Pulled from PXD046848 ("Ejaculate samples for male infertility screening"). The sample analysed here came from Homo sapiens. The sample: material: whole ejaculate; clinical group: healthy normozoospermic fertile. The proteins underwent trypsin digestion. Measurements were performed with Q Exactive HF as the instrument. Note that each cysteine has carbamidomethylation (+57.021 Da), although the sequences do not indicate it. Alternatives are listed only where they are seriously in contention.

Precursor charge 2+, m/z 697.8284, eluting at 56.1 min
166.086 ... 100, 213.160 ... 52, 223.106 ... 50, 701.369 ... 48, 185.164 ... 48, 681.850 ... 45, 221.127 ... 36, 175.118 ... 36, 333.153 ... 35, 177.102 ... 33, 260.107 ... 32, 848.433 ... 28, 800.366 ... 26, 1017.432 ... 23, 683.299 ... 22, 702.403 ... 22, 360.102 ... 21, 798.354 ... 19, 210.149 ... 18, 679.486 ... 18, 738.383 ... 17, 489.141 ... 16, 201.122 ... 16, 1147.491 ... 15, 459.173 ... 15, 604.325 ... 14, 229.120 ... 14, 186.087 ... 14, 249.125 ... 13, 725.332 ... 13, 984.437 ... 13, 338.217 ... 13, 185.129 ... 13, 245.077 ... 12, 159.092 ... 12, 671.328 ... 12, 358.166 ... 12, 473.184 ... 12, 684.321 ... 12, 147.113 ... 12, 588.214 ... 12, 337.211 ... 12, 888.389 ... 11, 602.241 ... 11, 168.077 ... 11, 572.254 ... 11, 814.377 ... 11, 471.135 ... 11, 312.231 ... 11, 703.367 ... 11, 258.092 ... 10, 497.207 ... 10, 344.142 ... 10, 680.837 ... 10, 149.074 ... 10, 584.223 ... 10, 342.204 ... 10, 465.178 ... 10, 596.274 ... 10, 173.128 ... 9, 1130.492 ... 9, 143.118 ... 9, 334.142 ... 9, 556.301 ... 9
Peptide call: VLVEDDEIMQGF 0.99
Modifications: none | Formula: C61H95N13O22S | Calculated mass: 1393.6435 Da | Precursor error: -0.9 ppm | Cleavages seen: 7 of 11 | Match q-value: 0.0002 | Taxon: Homo sapiens | Cleavage: one end was not made by the enzyme | Residues whose order the peaks leave open: V1-L2, E4-D5, I8-Q10
Identified fragments: {"y1+": 166.086, "y2+": 223.106, "b2+": 213.160, "b3+": 312.231, "b5+": 556.301, "b6+": 671.328, "b7+": 800.366, "y3-NH3+": 334.142, "y4-NH3+": 465.178, "a2+": 185.164, "int LVE": 342.204, "int EDD": 360.102, "int VEDD": 459.173}